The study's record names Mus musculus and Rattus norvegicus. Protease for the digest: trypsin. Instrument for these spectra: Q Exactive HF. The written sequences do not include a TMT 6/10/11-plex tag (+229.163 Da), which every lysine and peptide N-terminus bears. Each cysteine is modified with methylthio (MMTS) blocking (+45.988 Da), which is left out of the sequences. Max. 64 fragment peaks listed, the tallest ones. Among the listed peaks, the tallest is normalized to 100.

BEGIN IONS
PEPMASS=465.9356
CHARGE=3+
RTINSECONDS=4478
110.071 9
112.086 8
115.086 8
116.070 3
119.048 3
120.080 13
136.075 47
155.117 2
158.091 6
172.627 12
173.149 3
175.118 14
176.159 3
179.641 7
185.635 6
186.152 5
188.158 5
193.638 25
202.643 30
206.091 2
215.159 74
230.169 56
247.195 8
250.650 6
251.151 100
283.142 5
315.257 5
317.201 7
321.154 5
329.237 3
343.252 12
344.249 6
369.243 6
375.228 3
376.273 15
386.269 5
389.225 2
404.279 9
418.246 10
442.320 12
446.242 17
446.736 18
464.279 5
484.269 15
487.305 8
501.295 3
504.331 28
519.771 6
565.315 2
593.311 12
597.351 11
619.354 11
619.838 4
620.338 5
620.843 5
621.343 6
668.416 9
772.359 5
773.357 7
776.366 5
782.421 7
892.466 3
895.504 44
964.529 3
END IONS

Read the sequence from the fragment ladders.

The precursor has m/z 465.9356 and charge 3+, which gives a neutral mass of 1394.785 Da.

y series from the C-terminal end, starting value H2O + H+ (19.018):
y1 376.273: +357.255 = K(+229.16)
y2 504.331: +128.058 = Q
y3 619.354: +115.023 = D
y4 782.421: +163.067 = Y
y5 895.504: +113.083 = L/I
Mass difference, last y ion to MH+: 500.29 = tentatively D + R, after taking off the terminal +229.16, order unknown

For the b series, read from the N-terminus and start from a proton (1.007):
b1 386.269: +385.262 = R with the terminal +229.16
b2 501.295: +115.026 = D
b? 892.466: +391.171 = residues left unassigned
From the final b ion to the whole peptide (MH+ minus water): 485.32 = tentatively K(+229.16) + Q, order unknown

Sequence matched: RDIYDQK (theoretical mass 1394.792 Da). Telling L from I takes more than these masses.

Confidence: 0.99
Assignments:
* 251.151 = b2++
* 230.169 = intact tag
* 136.075 = Y immonium
* 895.504 = y5
* 504.331 = y2
* 193.638 = b1++
* 446.736 = b5++
* 376.273 = y1
* 484.269 = b2-NH3
* 619.354 = y3
* 597.351 = b3-NH3
* 487.305 = y2-NH3
* 112.086 = R-NH3 immonium
* 782.421 = y4
* 386.269 = b1
* 892.466 = b5
* 501.295 = b2
* 389.225 = b4++